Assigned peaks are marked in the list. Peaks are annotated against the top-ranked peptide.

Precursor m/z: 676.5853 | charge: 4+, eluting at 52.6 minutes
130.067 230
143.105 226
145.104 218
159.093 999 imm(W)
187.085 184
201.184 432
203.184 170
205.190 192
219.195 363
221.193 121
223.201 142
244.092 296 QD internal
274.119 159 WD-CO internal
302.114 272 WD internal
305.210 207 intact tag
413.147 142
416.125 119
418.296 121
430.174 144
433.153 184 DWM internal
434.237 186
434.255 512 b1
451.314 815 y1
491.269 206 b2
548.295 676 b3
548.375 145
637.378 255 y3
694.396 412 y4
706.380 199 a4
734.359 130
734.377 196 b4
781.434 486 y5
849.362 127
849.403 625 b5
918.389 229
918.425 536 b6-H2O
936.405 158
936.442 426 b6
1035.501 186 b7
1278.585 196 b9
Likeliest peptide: [iTRAQ8plex]-EGGWDSVQDWMDVLSGGEK[iTRAQ8plex]
Conf.: very high, 99%
Alternatives: -
Modifications: an iTRAQ 8-plex tag on the N-terminus and an iTRAQ 8-plex tag on K19 | Precursor mass error: +0.5 ppm | Bonds covered: 12 of 18 | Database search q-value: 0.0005 | Source protein: ATP binding cassette subfamily D member 3 (ABCD3, A0ABI7Y4W8) | Residues whose order the peaks leave open: Q8-D9, W10-L14, G17-E18

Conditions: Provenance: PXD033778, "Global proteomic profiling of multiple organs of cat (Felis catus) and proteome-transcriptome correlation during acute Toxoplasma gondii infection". The sample was sourced from Felis catus. Experimental condition: time: 7 days post-infection. Protease used: trypsin. Tandem mass spectra were obtained on TripleTOF 5600.